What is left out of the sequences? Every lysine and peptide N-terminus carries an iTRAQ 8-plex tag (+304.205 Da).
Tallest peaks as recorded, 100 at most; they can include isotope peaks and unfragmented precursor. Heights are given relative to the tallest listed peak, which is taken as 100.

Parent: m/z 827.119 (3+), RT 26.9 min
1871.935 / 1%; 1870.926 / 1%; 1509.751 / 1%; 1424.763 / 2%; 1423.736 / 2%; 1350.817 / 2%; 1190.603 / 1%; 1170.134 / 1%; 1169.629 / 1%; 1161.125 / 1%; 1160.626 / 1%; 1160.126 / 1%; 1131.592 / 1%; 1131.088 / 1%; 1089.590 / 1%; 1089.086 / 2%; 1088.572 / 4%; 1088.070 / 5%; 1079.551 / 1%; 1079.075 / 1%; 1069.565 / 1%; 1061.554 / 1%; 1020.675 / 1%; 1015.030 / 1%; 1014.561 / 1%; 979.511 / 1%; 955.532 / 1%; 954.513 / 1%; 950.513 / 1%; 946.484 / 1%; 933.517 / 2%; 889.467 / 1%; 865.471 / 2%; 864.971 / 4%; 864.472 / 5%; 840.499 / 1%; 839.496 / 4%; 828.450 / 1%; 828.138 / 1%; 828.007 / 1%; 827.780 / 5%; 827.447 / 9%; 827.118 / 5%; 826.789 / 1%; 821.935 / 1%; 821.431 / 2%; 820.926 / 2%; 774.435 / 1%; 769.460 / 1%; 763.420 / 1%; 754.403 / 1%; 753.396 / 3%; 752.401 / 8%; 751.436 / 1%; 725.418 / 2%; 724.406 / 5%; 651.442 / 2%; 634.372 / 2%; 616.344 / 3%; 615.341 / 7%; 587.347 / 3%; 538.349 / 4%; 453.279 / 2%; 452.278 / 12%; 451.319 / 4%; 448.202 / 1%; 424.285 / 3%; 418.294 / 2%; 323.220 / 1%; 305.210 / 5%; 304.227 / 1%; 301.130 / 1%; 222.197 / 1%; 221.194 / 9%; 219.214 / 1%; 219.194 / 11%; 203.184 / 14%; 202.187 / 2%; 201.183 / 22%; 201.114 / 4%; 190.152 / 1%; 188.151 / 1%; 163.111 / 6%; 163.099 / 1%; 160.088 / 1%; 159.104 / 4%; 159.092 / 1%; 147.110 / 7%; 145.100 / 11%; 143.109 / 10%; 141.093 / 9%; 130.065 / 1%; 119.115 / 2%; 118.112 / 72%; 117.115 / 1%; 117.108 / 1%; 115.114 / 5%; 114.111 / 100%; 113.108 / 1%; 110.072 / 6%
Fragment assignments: 114.111 = tag reporter, 118.112 = tag reporter, 452.278 = b1, 827.447 = p^3 isotope, 752.401 = b3, 615.341 = b2, 110.072 = Imm-H, 724.406 = a3, 827.118 = p^3, 305.210 = intact tag, 864.472 = y10^2, 827.780 = p^3 2nd isotope, 115.114 = tag reporter, 839.496 = y5, 451.319 = y1, 538.349 = y2, 864.971 = y10^2 isotope, 587.347 = a2, 424.285 = a1, 616.344 = b2 isotope, 820.926 = b8^2, 453.279 = b1 isotope, 821.431 = b8^2 isotope, 865.471 = y10^2 2nd isotope, 651.442 = y3, 119.115 = tag reporter, 840.499 = y5 isotope, 1069.565 = y7, 774.435 = int(PEKD), 954.513 = y6, 1015.030 = b12^2, 763.420 = b7^2, 113.108 = tag reporter, 117.115 = tag reporter, 117.108 = tag reporter, 821.935 = b8^2 2nd isotope, 946.484 = int(PEKDDG), 751.436 = y8^2
Peptide: FYHPEKDDGMLSK
Confidence: almost certain
PTMs: only the fixed ones
Calculated monoisotopic mass: 2478.3345 Da
Bond coverage: 10 of 12
Observed mass: 2478.335 Da

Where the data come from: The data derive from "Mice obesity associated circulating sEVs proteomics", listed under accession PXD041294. Recorded for this sample: organism: Mus musculus; strain: C57BL/6; material: circulating small extracellular vesicles from blood; extract: ultracentrifugation-purified small extracellular vesicles, tryptic peptides; diet: control diet and high fat diet samples mixed (iTRAQ). Enzyme: trypsin. Acquired on Q Exactive.